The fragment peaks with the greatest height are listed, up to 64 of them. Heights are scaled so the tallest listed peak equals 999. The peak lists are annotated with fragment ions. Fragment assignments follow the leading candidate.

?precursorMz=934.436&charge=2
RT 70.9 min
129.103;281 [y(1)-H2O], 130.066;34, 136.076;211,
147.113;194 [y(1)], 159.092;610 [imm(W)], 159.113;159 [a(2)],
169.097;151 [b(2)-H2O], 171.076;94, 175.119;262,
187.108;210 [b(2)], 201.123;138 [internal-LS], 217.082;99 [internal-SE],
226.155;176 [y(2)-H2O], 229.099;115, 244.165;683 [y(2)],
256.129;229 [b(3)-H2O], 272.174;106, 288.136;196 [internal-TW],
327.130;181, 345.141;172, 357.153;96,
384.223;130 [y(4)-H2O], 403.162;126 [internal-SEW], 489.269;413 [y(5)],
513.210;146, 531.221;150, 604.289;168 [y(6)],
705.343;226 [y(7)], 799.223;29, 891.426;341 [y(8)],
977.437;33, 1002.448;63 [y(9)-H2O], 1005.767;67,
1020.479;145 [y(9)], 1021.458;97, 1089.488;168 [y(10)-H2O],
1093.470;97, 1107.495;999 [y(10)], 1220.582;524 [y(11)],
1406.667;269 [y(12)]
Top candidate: VSSSTWLSEWTDSGTPK
Confidence: firm
PTMs: none
Formula: C82H122N20O30
Calculated mass: 1866.8636 Da
Intensity explained: 78%
Cleavages seen: 11 of 16
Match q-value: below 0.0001
Neutral mass: 1866.857 Da
Order not fixed by the main ion series: V1-S2, S3-T5, S13-T15

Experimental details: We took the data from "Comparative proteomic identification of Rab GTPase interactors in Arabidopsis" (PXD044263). Biological source: Arabidopsis thaliana. Proteolysis was carried out with trypsin. What were the spectra measured on? Q Exactive.